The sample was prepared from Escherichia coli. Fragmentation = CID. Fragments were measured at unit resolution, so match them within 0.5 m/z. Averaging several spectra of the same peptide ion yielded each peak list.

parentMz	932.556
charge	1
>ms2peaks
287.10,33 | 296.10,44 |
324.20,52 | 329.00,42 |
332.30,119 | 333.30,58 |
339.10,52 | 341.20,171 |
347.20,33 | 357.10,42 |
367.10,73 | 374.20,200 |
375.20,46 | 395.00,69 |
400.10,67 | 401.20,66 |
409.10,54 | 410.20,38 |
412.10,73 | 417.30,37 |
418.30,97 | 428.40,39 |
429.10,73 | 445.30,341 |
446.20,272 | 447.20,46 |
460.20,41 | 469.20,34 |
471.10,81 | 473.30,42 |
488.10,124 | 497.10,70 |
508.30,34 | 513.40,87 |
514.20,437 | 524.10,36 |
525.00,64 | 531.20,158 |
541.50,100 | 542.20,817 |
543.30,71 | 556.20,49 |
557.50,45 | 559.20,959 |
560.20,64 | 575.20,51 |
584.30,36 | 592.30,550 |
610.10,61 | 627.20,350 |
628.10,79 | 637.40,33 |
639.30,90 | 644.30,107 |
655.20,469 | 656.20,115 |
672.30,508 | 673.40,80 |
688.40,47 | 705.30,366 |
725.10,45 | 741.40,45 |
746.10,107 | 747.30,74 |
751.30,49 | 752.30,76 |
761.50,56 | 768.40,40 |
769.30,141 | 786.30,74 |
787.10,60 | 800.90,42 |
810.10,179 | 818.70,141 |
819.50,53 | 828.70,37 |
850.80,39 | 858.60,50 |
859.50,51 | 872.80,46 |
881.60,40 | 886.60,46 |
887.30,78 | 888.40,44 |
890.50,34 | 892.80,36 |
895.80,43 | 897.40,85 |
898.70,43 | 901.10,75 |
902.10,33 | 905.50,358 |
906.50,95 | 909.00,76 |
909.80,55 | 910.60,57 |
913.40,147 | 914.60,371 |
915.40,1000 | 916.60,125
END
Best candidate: NIIFAINK (prob. 99%)
Modified residues: none | Taxon: Escherichia coli | Order not fixed by the main ion series: N1-I2, N7-K8
Annotation:
- b3, 341.20
- y3, 374.20
- y3 isotope, 375.20
- y4, 445.30
- b4, 488.10
- a5, 531.20
- b5, 559.20
- b5 isotope, 560.20
- y5, 592.30
- a6, 644.30
- b6, 672.30
- b6 isotope, 673.40
- y6, 705.30
- parent-H2O, 914.60